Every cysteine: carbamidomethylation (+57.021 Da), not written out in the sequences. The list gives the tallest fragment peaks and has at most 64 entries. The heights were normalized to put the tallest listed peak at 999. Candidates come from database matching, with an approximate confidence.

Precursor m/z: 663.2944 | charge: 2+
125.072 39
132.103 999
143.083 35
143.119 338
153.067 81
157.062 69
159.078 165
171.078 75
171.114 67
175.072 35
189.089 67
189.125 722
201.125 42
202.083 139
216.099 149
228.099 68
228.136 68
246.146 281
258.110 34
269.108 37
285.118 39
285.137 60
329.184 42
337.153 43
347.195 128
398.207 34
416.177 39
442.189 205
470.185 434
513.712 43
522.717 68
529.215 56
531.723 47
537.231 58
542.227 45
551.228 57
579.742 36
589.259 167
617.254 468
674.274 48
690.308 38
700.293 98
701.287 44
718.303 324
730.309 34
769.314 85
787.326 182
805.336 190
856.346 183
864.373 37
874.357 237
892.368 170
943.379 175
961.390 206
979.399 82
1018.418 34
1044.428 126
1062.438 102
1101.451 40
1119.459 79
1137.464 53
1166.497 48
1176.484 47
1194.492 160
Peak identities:
mz,ion
132.103,y1
157.062,internal-SS-18
159.078,internal-TG
171.078,internal-TS-18
171.114,y2-18
175.072,internal-SS
189.089,internal-TS
189.125,y2
202.083,b2
216.099,internal-TGG
228.136,y3-18
246.146,y3
269.108,internal-MH
285.137,internal-HF
329.184,y4-18
347.195,y4
416.177,internal-MHF
442.189,a4
470.185,b4
531.723,b10-18^2+
589.259,a5
617.254,b5
690.308,a6
700.293,b6-18
718.303,b6
787.326,b7-18
805.336,b7
864.373,a8
874.357,b8-18
892.368,b8
961.390,b9-18
979.399,b9
1062.438,b10-18
1119.459,b11-18
1137.464,b11
1166.497,a12
1176.484,b12-18
1194.492,b12
Proposed peptide: SNMHFTSSSTGGL (confidence 0.99)
Error: +1.9 ppm; Bond coverage: 10 of 12; Peptide ends: one end was not made by the enzyme

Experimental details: Digested with trypsin. MS2 spectra: HCD, acquired on Orbitrap Exploris 480.